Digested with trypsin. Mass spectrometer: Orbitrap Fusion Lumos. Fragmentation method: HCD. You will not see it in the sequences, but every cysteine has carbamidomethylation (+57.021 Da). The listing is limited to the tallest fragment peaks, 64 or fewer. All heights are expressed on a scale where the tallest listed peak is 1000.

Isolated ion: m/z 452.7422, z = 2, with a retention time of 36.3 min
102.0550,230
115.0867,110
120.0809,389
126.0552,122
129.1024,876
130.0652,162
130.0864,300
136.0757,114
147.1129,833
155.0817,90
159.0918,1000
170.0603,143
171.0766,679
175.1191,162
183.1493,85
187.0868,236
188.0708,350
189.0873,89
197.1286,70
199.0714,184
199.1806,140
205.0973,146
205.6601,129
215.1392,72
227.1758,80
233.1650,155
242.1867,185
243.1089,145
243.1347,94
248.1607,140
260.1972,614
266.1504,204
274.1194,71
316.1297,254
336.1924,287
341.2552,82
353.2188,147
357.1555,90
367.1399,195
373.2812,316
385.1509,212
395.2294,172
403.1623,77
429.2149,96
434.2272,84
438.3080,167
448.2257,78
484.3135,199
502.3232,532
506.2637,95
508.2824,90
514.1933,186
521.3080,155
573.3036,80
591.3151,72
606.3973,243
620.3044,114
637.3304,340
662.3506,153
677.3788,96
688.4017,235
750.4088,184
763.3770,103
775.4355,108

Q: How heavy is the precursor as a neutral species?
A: Taking the proton mass 1.00728 off the m/z and then multiplying by 2 gives 903.470 Da.

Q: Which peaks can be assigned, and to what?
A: y1 +K = 147.1129 | y2 +L = 260.1972 | y3 +I = 373.2812 | y4 +E = 502.3232 | y5 +W = 688.4017 | y6 +S = 775.4355 | b3 +ESW = 403.1623 | y1-H2O = 129.1024 | y1-NH3 = 130.0864 | y4-H2O = 484.3135 | y5-NH3++ = 336.1924 | b2-H2O = 199.0714 | b3-H2O = 385.1509 | b4-H2O = 514.1933 | a1 = 102.0550 | a2 = 189.0873 | internal WEI = 429.2149 | immonium W = 159.0918

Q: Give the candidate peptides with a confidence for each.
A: ESWEILK
Estimated confidence: 99%
Next best: none close
Looks chimeric with: LKVPPALNQFTK (3+, m/z 452.61): b2 = 242.1867 | y2 = 248.1607 | b3 = 341.2552 | y3 = 395.2294 | b4 = 438.3080 | b6 = 606.3973 | y5 = 637.3304